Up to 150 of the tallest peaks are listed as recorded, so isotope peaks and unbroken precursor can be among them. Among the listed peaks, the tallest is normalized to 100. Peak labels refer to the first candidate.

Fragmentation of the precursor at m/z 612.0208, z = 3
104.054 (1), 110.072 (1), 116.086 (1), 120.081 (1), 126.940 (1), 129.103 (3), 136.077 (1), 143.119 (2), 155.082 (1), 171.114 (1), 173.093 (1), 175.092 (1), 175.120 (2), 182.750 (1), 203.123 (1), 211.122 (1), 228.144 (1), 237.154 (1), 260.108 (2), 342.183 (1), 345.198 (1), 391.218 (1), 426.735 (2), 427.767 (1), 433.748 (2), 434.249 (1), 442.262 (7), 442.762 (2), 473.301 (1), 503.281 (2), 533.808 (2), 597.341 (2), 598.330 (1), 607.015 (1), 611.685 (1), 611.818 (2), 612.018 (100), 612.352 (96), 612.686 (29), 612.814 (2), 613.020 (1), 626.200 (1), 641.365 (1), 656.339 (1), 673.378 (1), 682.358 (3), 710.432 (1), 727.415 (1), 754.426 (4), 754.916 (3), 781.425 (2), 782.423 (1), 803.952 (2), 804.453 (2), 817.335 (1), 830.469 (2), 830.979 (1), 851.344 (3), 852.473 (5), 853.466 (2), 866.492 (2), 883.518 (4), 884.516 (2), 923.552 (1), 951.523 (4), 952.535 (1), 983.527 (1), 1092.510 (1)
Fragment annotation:
mz,ion
175.120,y1 +R
473.301,y4 +AAR
237.154,y4++
673.378,y6 +AE
883.518,y8 +PL
442.262,y8++
641.365,y12++
754.426,y14++ +PE
503.281,y14+++
803.952,y15++ +V
228.144,b2 +AR
682.358,b6
781.425,b7 +V
391.218,b7++
852.473,b8 +A
426.735,b8++
951.523,b9 +V
830.469,b16++
656.339,y6-NH3
866.492,y8-NH3
433.748,y8-NH3++
211.122,b2-NH3
612.018,precursor+++
143.119,internal VA-CO
171.114,internal VA
434.249,y8-NH3++ isotope
442.762,y8++ isotope
612.352,precursor+++ isotope
612.686,precursor+++ 2nd isotope
613.020,precursor+++ 3rd isotope
782.423,b7 isotope
804.453,y15++ isotope
884.516,y8 isotope
Likeliest peptide: ARVPEEVAVPLAEAARR 0.99
Molecular formula: C79H136N26O24
Theoretical neutral mass: 1833.0221 Da
Backbone bonds with an ion: 10 of 16
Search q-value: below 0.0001

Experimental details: Sample details: material: cells; genotype: wild type; treatment: electron donor: ethanol; dose: 20 mM; medium: sulfate basal medium with cobalt and vitamin B12; time: mid-exponential phase. Proteins were subjected to digestion with trypsin. Recorded with HCD fragmentation (instrument: Orbitrap Exploris 480).